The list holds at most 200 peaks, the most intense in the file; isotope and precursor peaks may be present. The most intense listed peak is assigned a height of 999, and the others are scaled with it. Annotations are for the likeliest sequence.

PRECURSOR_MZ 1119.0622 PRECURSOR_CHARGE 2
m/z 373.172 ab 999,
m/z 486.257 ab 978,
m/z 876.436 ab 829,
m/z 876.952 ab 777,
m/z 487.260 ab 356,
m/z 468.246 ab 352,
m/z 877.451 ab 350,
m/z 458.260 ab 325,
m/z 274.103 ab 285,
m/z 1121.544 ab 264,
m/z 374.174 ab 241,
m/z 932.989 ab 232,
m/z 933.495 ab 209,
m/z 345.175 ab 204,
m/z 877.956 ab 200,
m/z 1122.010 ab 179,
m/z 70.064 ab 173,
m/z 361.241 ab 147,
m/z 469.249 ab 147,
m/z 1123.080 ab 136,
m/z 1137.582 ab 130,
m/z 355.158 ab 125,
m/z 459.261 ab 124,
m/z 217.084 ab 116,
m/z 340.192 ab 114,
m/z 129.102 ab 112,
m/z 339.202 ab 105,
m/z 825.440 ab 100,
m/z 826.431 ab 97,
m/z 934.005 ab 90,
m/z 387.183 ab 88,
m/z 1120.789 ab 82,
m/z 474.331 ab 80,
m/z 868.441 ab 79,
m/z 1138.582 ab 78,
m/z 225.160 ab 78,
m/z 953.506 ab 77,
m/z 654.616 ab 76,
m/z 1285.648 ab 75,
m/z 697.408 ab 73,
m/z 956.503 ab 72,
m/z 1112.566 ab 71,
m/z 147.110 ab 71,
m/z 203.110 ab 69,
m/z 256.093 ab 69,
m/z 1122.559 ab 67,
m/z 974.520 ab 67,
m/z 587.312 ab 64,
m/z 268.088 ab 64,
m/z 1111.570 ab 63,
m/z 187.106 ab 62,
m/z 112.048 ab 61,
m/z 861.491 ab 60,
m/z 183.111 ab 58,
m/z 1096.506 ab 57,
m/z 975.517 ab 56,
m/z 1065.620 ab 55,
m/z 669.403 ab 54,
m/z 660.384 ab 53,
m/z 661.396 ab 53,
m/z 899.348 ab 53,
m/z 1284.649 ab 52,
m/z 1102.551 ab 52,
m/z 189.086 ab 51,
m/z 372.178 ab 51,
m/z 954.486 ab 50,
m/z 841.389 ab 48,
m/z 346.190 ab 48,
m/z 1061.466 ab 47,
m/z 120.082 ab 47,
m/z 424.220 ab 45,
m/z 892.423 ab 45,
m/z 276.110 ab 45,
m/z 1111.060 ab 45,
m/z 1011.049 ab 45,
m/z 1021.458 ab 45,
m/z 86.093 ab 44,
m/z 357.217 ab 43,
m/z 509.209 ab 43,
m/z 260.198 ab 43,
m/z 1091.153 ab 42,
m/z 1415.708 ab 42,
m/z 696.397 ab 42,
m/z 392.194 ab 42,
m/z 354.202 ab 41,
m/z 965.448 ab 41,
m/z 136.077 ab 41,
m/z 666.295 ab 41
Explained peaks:
260.198  y2
361.241  y3
474.331  y4
660.384  y6
974.520  y9
1137.582  y10
1284.649  y11
876.436  y15²⁺
932.989  y16²⁺
1011.049  y18²⁺
217.084  b2
274.103  b3
373.172  b4
486.257  b5
696.397  b7
825.440  b8
953.506  b9
129.102  y1-H2O
956.503  y9-H2O
256.093  b3-H2O
355.158  b4-H2O
468.246  b5-H2O
189.086  a2
345.175  a4
458.260  a5
70.064  imm. P
120.082  imm. F
136.077  imm. Y
374.174  b4 M+1
459.261  a5 M+1
469.249  b5-H2O M+1
487.260  b5 M+1
933.495  y16²⁺ M+1
934.005  y16²⁺ M+2
975.517  y9 M+1
1138.582  y10 M+1
1285.648  y11 M+1
Plausible peptides:
* SEGVIPLEQFYNEAGELTIK, probability 99%
Mods: none; Mass error: -7.4 ppm; Explained intensity: 61%; Protein: 30S ribosomal protein S1 (rpsA, Q88M03); Location: 62-81; Taxon: Pseudomonas putida; Precursor neutral mass: 2236.110 Da

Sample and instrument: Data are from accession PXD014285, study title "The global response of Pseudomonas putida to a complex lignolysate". The sample comes from Pseudomonas putida KT2440. Pseudomonas putida KT2440 was grown on a lignin-derived liquor from sorghum biomass (BCD liquor) and on a model aromatic compound to compare global protein responses. Proteomics of cell pellets was compared across culture conditions and growth times. Sample conditions: strain: KT2440; material: cell pellet; time: 10 hours. Proteolytic enzyme: trypsin. Analysis was carried out on 6550 iFunnel Q-TOF LC/MS.